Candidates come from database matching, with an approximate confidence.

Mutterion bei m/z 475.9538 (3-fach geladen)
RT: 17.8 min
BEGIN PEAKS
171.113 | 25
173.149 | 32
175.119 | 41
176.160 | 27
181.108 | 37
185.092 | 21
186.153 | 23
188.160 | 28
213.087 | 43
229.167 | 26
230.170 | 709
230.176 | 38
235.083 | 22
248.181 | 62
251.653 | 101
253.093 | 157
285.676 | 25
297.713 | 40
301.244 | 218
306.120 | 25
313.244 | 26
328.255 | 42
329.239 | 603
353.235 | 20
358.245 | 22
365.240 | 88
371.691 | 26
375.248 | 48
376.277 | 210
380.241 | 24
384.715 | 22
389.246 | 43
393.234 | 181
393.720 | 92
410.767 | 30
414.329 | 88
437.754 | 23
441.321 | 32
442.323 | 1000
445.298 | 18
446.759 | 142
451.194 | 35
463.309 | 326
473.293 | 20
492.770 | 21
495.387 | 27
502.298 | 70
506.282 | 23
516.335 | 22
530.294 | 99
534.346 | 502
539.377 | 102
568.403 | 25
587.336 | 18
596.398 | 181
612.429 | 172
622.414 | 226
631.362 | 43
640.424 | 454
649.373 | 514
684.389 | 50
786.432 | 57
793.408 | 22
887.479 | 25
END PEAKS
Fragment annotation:
y(1) 376.277
y(2) 463.309
y(3) 534.346
y(4) 649.373
y(5) 786.432
y(5)^2 393.720
y(6) 887.479
y(7)^2 492.770
b(1) 329.239
b(2) 442.323
b(3) 539.377
b(4) 640.424
b(5)^2 389.246
b(6)^2 446.759
y(2)-H2O 445.298
y(3)-H2O 516.335
y(4)-H2O 631.362
y(5)-H2O^2 384.715
b(4)-H2O 622.414
b(5)-H2O^2 380.241
b(6)-H2O^2 437.754
a(1) 301.244
a(2) 414.329
a(4) 612.429
internal HD 253.093
internal PTHD 451.194
whole tag 230.170
Best candidate: [+229.1629]-VLPTHDASK[+229.1629] [secure]
Elemental formula: C58[13C]8H110N14[15N]2O18; Intensity explained: 78%; Cleavages seen: 8 of 8; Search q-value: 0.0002; Protein match: Filamin A (Flna, A0A8I5ZV49); Location: 1539-1547; Protein's organism: Rattus norvegicus; Residues whose order the peaks leave open: none

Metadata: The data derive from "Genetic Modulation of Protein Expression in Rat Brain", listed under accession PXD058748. Sampled organism(s): Rattus norvegicus. Experimental condition: material: whole brain. Peptides were generated by digestion with trypsin. Acquisition details: instrument Orbitrap Fusion, fragmentation HCD.